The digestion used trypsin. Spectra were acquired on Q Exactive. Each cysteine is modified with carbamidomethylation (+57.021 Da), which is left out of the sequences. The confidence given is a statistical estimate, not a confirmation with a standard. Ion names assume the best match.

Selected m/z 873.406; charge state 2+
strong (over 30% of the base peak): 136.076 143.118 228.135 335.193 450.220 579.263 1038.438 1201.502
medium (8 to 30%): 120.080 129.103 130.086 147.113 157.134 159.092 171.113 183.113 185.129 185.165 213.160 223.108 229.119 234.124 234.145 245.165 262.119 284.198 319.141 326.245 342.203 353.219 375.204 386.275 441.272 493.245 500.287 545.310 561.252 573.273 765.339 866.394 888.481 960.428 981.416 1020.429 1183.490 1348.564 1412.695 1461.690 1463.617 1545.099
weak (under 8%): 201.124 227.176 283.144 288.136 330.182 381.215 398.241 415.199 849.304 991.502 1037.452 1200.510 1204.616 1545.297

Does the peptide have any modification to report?
Yes, the peptide has deamidation on N12.

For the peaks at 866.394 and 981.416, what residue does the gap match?
The match is aspartate (D): gap 115.022, residue mass 115.027.

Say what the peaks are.
120.080 is imm(F); 129.103 is y1-H2O; 130.086 is y1-NH3; 136.076 is imm(Y); 143.118 is a2; 147.113 is y1; 159.092 is imm(W); 171.113 is b2; 227.176 is int IL; 228.135 is int LN; 234.124 is int NF-CO; 234.145 is y2; 262.119 is int NF; 284.198 is b3; 288.136 is int TW; 335.193 is y3; 375.204 is int LNF; 381.215 is b4-NH3; 398.241 is b4; 450.220 is y4; 545.310 is b5; 561.252 is y5-H2O; 579.263 is y5; 765.339 is y6; 866.394 is y7; 981.416 is y8; 1020.429 is y9-H2O; 1038.438 is y9; 1183.490 is y10-H2O; 1201.502 is y10; 1348.564 is y11

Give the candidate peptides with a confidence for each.
GILNFYGDTWEN(deam)TSK
How sure: 99%

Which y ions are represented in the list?
y1, y2, y3, y4, y5, y6, y7, y8, y9, y10 and y11.